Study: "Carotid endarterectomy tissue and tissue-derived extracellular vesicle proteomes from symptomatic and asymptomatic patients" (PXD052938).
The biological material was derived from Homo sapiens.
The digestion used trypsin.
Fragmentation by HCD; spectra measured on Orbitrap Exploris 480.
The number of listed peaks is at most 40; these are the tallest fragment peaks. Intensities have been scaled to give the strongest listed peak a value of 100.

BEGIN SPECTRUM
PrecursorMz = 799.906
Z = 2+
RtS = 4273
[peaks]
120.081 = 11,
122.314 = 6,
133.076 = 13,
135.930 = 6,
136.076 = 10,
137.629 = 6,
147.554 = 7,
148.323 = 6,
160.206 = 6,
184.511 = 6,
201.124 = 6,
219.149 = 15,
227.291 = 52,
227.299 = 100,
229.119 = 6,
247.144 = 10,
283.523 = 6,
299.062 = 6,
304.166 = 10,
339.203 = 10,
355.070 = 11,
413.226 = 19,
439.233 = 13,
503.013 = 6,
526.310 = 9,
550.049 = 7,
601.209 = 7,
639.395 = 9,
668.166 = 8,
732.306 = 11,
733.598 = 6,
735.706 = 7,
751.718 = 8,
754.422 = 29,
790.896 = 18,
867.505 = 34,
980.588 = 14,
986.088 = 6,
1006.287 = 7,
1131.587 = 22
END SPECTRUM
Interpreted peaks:
m/z 413.226: y3 +THR
m/z 526.310: y4 +I
m/z 639.395: y5 +I
m/z 754.422: y6 +D
m/z 867.505: y7 +I
m/z 980.588: y8 +I
m/z 732.306: b7
m/z 601.209: b6-H2O
m/z 790.896: p-H2O^2
Call: GTDEDTIIDIITHR, probability 90%
Modifications: none | Molecular formula: C67H111N19O26 | Explained intensity: 28% | Backbone bonds with an ion: 6 of 13 | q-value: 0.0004 | From protein: Annexin A6 (ANXA6, P08133) | Location: 380-393 | Organism: Homo sapiens | Precursor neutral mass: 1597.797 Da | Specificity: one end was not made by the enzyme | Order taken from the database: G1-T6, T12-R14